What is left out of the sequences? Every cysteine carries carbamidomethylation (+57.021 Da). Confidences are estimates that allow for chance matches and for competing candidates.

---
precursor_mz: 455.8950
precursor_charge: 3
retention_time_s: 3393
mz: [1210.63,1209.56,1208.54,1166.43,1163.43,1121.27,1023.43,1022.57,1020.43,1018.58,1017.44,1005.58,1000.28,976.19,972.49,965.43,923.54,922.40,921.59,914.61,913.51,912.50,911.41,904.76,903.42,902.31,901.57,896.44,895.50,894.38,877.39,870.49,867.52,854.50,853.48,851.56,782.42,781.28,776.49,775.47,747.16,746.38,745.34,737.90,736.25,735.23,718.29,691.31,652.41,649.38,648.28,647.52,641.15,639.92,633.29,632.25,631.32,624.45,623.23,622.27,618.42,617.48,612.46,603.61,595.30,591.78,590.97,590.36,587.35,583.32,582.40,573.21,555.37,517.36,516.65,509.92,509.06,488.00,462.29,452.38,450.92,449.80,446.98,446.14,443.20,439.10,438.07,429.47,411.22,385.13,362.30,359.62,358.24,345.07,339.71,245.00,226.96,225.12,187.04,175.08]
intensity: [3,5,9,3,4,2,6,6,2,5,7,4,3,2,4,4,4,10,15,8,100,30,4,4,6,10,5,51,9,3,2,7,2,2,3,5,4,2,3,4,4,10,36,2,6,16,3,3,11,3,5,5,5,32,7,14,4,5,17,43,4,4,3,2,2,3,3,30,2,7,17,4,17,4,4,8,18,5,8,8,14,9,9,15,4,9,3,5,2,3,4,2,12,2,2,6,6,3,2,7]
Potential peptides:
1) ADFDRLWTWR: 99%
Error: +0.4 ppm; Explained intensity: 31%; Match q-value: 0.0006; Protein match: D-2-hydroxyglutarate--pyruvate transhydrogenase DLD3 (DLD3, P39976); Observed mass: 1364.663 Da; Residues whose order the peaks leave open: D4-R5, T8-W9
Fragment matches: 175.08 is y1; 446.14 is z3; 449.80 is parent-H2O(3+); 462.29 is y3; 509.06 is z7(2+); 582.40 is z8(2+); 590.36 is y8(2+); 622.27 is c5; 632.25 is z4; 639.92 is z9(2+); 648.28 is y4; 735.23 is c6; 745.34 is z5; 921.59 is c7; 1208.54 is c9

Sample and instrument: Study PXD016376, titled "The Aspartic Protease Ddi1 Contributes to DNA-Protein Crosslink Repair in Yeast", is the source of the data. This one is from Saccharomyces cerevisiae. The study asks whether the conserved aspartic protease Ddi1 helps repair DNA-protein crosslinks in budding yeast. Chromatin from yeast lacking WSS1 and DDI1, complemented with either wild-type DDI1 or the protease-dead ddi1-D220A and treated with hydroxyurea, was compared by SILAC proteomics. Recorded for this sample: material: chromatin fraction. For digestion, trypsin was used. The instrument was Orbitrap Fusion, and the fragmentation method was EThcD. Low-resolution MS/MS; allow 0.5 m/z on fragment masses.